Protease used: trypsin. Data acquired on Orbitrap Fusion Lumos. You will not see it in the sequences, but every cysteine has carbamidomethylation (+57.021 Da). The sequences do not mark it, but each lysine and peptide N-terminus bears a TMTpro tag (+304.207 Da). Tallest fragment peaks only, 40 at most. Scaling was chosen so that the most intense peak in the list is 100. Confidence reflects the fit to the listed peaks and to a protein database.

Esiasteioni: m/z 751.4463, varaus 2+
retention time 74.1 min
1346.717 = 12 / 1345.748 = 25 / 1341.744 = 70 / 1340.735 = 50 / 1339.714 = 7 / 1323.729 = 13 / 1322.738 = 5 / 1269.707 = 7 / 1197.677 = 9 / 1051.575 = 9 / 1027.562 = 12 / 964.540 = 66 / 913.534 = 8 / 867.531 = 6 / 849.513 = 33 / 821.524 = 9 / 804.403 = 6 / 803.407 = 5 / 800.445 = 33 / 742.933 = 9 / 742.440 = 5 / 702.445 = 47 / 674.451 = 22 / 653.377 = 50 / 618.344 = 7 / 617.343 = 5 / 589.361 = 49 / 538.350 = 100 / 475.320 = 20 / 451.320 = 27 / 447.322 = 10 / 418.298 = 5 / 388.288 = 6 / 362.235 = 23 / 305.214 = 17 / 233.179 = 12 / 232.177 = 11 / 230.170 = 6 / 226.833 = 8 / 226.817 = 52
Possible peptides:
  GLNIFN[Deamidated]SK	almost certain, 99%
Modified residues: deamidation on N6 | Elemental formula: C56[13C]14H114N12[15N]4O19 | Calculated monoisotopic mass: 1500.8797 Da | Precursor error: -1.1 ppm | Matched intensity: 63%
Matched peaks:
- tag ion, 305.21
- b1, 362.24
- a2, 447.32
- y1, 451.32
- b2, 475.32
- y2, 538.35
- b3, 589.36
- y3, 653.38
- a4, 674.45
- b4, 702.45
- p-H2O^2, 742.44
- p-NH3^2, 742.93
- y4, 800.45
- a5, 821.52
- b5, 849.51
- y5, 913.53
- b6, 964.54
- y6, 1027.56
- b7, 1051.58